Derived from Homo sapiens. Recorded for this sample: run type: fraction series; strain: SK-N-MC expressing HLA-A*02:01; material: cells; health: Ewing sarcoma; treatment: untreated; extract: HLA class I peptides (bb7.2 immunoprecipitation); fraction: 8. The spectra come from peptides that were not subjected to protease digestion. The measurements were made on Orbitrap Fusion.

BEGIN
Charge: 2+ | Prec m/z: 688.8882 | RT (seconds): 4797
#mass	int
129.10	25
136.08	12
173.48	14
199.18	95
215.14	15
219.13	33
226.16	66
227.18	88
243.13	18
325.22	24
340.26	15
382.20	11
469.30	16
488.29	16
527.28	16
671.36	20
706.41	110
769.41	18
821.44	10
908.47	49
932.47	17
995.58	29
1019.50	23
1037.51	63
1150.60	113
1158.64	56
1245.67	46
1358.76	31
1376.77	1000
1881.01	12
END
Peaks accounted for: y2 = 219.13 | y3 = 382.20 | y6 = 706.41 | y7 = 821.44 | y8 = 908.47 | y9 = 1037.51 | y10 = 1150.60 | b2 = 227.18 | b3 = 340.26 | b4 = 469.30 | b6 = 671.36 | b9 = 995.58 | b10 = 1158.64 | b11 = 1245.67 | y9-H2O = 1019.50 | a2 = 199.18 | precursor = 1376.77 | int(PKV) = 325.22 | int(PKVY) = 488.29 | imm Y = 136.08
Plausible peptides:
1) LLLESDPKVYSL (prob. 99%)
Mods: none | Elemental formula: C64H105N13O20 | Calculated mass: 1375.7599 Da | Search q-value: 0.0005 | From protein: SCL-interrupting locus protein (STIL, Q15468) | Protein positions: 246-257 | Organism: Homo sapiens | Order not fixed by the main ion series: P7-V9